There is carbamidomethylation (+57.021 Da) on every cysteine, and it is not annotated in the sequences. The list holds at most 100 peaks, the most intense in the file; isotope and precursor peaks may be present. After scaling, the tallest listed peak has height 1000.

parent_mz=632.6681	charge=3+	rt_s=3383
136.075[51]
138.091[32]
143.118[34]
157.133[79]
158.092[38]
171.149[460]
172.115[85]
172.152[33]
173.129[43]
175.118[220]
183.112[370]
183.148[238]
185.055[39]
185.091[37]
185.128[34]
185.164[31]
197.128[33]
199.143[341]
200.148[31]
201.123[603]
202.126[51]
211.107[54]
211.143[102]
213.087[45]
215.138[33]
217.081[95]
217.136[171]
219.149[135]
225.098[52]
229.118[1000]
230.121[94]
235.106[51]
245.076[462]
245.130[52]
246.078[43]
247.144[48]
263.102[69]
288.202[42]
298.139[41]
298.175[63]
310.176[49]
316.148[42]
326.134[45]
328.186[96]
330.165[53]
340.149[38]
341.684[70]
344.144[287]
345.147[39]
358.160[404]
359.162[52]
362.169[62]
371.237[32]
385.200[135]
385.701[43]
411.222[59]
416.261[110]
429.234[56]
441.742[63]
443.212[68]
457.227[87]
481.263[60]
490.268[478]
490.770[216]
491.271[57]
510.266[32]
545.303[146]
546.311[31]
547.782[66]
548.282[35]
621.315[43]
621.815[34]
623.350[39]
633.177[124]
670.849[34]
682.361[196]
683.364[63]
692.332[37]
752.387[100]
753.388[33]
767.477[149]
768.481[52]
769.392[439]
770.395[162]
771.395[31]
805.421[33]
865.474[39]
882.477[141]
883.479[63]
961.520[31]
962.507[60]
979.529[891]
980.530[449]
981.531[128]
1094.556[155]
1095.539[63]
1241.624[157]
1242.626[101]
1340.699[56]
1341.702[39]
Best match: LDEVVVFDPLSHEQLR
P(correct): 0.99
PTMs: none | Monoisotopic mass: 1894.9789 Da
Fragment annotation: 158.092 -> y1-NH3, 171.149 -> int VV-CO, 172.152 -> int VV-CO 13C, 175.118 -> y1, 183.148 -> int PL-CO, 185.091 -> int DP-CO, 199.143 -> int VV, 200.148 -> int VV 13C, 201.123 -> a2, 202.126 -> a2 13C, 211.107 -> b2-H2O, 211.143 -> int PL, 213.087 -> int DP, 217.081 -> int DE-CO, 219.149 -> int VF-CO, 225.098 -> int SH, 229.118 -> b2, 230.121 -> b2 13C, 235.106 -> int FD-CO, 245.076 -> int DE, 246.078 -> int DE 13C, 247.144 -> int VF, 263.102 -> int FD, 288.202 -> y2, 298.175 -> int PLS, 310.176 -> int EVV-H2O, 326.134 -> int DEV-H2O, 328.186 -> int EVV, 330.165 -> a3, 340.149 -> b3-H2O, 341.684 -> y5++, 344.144 -> int DEV, 345.147 -> int DEV 13C, 358.160 -> b3, 359.162 -> b3 13C, 362.169 -> int VFD, 385.200 -> y6++, 385.701 -> y6++ 13C, 416.261 -> y3, 429.234 -> a4, 441.742 -> y7++, 443.212 -> int DEVV, 457.227 -> b4, 481.263 -> y8-H2O++, 490.268 -> y8++, 490.770 -> y8++ 13C, 491.271 -> y8++ 13C2, 545.303 -> y4, 546.311 -> y4 13C, 547.782 -> y9++, 548.282 -> y9++ 13C, 621.315 -> y10++, 621.815 -> y10++ 13C, 670.849 -> y11++, 682.361 -> y5, 683.364 -> y5 13C, 692.332 -> int PLSHEQ, 769.392 -> y6, 770.395 -> y6 13C, 771.395 -> y6 13C2, 882.477 -> y7, 883.479 -> y7 13C, 961.520 -> y8-H2O, 962.507 -> y8-NH3, 979.529 -> y8, 980.530 -> y8 13C, 981.531 -> y8 13C2, 1094.556 -> y9, 1241.624 -> y10, 1242.626 -> y10 13C, 1340.699 -> y11, 1341.702 -> y11 13C

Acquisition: Peptides were generated by digestion with trypsin. How were the ions fragmented? By HCD.